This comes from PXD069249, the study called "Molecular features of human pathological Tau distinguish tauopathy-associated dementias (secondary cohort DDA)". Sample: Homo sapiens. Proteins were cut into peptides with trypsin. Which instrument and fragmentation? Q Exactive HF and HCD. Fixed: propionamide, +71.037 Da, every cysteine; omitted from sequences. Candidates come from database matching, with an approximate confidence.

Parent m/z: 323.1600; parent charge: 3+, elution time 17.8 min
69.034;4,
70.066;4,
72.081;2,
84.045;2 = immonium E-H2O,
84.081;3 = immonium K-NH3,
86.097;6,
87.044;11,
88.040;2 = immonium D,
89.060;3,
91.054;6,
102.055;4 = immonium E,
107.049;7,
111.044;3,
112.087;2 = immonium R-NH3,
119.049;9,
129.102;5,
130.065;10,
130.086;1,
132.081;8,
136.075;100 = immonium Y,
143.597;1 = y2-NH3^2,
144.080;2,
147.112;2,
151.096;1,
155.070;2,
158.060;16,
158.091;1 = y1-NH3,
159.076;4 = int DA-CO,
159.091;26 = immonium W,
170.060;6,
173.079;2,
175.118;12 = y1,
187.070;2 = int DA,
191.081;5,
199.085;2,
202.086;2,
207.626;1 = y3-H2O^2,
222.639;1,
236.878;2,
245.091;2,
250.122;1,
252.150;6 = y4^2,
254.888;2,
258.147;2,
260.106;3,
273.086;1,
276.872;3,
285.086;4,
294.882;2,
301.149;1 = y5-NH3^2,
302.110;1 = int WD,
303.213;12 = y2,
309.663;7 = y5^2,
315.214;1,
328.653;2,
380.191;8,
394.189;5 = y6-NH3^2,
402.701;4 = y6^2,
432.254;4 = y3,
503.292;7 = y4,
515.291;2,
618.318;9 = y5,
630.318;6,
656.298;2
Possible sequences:
* YWDAEKR (confidence 99%)
Mods: none; Precursor mass error: +2.3 ppm; Share of listed intensity explained: 57%; Bond coverage: 6 of 6; Protein: Aspartate aminotransferase, cytoplasmic (GOT1, P17174); Species: Homo sapiens; Observed mass: 966.458 Da